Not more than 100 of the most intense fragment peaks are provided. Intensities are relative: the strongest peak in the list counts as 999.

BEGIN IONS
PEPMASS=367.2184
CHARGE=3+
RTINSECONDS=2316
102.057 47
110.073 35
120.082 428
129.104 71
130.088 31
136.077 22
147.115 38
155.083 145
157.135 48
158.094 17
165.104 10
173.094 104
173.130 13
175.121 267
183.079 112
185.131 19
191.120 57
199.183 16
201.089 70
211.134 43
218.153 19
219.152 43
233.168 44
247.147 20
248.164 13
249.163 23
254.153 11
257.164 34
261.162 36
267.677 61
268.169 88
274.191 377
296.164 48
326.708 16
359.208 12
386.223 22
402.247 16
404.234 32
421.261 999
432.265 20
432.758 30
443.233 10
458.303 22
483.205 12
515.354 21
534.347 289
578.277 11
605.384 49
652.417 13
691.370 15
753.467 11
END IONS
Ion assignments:
mz,ion
120.082,immonium F
129.104,y1-H2O
191.120,a2
147.115,y1
110.073,immonium H
130.088,y1-NH3
432.758,y8-NH3++
515.354,y5
432.265,y8-H2O++
218.153,y2
326.708,y6++
652.417,y6
753.467,y7
Potential peptides:
- AFQTHLALAK	99%
PTMs: none | Calculated monoisotopic mass: 1098.6186 Da | Error: +13.4 ppm | Backbone bonds with an ion: 5 of 9 | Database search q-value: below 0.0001 | Measured neutral mass: 1098.633 Da | Order taken from the database: A1-Q3, L6-L8

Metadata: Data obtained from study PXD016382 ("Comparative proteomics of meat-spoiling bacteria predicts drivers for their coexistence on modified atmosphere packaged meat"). Sample conditions: material: bacterial cells; medium: meat simulation medium; time: exponential growth phase. Digestion: trypsin. Acquired on Q Exactive HF-X with HCD.